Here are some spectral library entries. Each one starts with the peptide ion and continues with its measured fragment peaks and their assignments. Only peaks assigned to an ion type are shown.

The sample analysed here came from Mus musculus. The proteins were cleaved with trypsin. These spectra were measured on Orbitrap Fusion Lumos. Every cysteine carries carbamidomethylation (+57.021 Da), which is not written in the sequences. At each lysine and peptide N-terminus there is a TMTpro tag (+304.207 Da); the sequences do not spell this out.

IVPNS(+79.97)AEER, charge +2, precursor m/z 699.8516
158.092, 13 y1-NH3
175.118, 61 y1
304.161, 61 y2
305.214, 47 whole tag
390.303, 38 a1
418.298, 100 b1
504.240, 26 y4
517.366, 98 b2
573.262, 9 y5-H3PO4
728.461, 10 b4
784.357, 89 y7-H3PO4
882.333, 9 y7
883.426, 58 y8-H3PO4
997.562, 10 b7-H3PO4
Match confidence: high

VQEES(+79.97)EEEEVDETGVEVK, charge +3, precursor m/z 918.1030
213.086, 9 int(ET-H2O)
215.102, 5 int(VD)
217.081, 5 int(DE-CO)
231.097, 6 int(ET)
241.081, 14 int(EE-H2O)
245.076, 11 int(DE)
259.092, 22 int(EE)
305.214, 13 whole tag
328.113, 12 int(DET-H2O)
346.124, 4 int(DET)
370.124, 6 int(EEE-H2O)
376.287, 7 a1
388.134, 4 int(EEE)
404.283, 31 b1
451.319, 100 y1
532.341, 28 b2
550.388, 62 y2
661.383, 38 b3
661.421, 11 y3-H2O
679.430, 54 y3
778.500, 12 y4
790.426, 25 b4
835.521, 33 y5
859.448, 23 b5-H3PO4
936.568, 16 y6
988.490, 67 b6-H3PO4
1086.464, 5 b6
1117.533, 75 b7-H3PO4
1180.635, 9 y8
1215.509, 11 b7
1246.575, 67 b8-H3PO4
1344.553, 11 b8
1375.617, 53 b9-H3PO4
1473.592, 11 b9
Match confidence: high